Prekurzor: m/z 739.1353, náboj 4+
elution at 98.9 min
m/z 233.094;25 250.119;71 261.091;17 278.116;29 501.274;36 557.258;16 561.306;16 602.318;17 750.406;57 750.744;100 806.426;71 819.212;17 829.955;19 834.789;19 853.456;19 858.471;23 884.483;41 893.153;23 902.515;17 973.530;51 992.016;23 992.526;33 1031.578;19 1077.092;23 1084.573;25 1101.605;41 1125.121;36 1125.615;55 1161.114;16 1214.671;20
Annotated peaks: 973.530 -> y9 | 1101.605 -> y10 | 1214.671 -> y11 | 829.955 -> y15 2+ | 858.471 -> y16 2+ | 1125.121 -> y21 2+ | 750.406 -> y21 3+ | 806.426 -> y23 3+ | 278.116 -> b2 | 884.483 -> y8-H2O | 1084.573 -> y10-NH3 | 261.091 -> b2-NH3 | 250.119 -> a2 | 750.744 -> y21 3+ isotope | 1125.615 -> y21 2+ isotope
First choice: NYTGTPAPGLHEGPPLHIQAGDTVELLR - 0.90
Precursor error: +0.9 ppm
Source protein: Guanine nucleotide exchange factor VAV3 (Vav3, Q9R0C8)
Protein positions: 602-629
Neutral mass: 2952.512 Da
Order taken from the database: N1-Y2, T3-T5, P6-A7, P8-E12, P14-H17, A20-R28

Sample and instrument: The sample was taken from Mus musculus. The peptides come from proteins digested with trypsin. Instrument: Orbitrap Exploris 480, HCD.